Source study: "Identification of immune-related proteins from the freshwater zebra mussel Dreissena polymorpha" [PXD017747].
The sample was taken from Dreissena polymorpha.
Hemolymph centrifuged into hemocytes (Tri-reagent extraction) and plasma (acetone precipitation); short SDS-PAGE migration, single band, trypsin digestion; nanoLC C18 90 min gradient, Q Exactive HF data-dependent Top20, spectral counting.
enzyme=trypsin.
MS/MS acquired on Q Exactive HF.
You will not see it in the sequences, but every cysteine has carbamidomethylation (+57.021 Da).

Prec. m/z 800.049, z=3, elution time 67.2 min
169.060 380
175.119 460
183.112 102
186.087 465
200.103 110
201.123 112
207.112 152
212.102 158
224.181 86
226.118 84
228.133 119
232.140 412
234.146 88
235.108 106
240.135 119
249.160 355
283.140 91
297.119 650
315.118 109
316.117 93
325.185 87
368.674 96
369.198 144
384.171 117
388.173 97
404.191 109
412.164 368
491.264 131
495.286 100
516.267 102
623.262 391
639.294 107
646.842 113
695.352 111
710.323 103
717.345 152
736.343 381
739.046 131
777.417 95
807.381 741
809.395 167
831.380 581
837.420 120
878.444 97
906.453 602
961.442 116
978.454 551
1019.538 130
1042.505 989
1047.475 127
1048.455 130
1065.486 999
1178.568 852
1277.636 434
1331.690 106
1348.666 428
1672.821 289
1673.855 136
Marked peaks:
175.119: y1 +R
232.140: y2 +G
369.198: y3 +H
516.267: y4 +F
717.345: y6 +NS
831.380: y7 +N
978.454: y8 +F
1065.486: y9 +S
1178.568: y10 +L
1277.636: y11 +V
1348.666: y12 +A
1042.505: y19 2+
1047.475: y9-H2O
1048.455: y9-NH3
169.060: b2-H2O
297.119: b3-H2O
183.112: internal LS-H2O
186.087: internal GQ
201.123: internal LS
207.112: internal SF-CO
212.102: internal PN
226.118: internal QP
228.133: internal NL
235.108: internal SF
283.140: internal GQP
325.185: internal PNL
412.164: internal PPGC
623.262: internal PPGCPN
639.294: internal PGCPNL
Likeliest peptide: EGQPPGCPNLAVLSFNNSFHGR
Chance of being right: 0.99
Mods: only the fixed ones
Chemical formula: C104H156N32O32S
Calculated monoisotopic mass: 2397.1284 Da
Intensity explained: 66%
Bond coverage: 12 of 21
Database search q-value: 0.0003
From protein: (S)-3-amino-2-methylpropionate transaminase (DPMN_032975, A0A9D4RIS5)
Precursor neutral mass: 2397.125 Da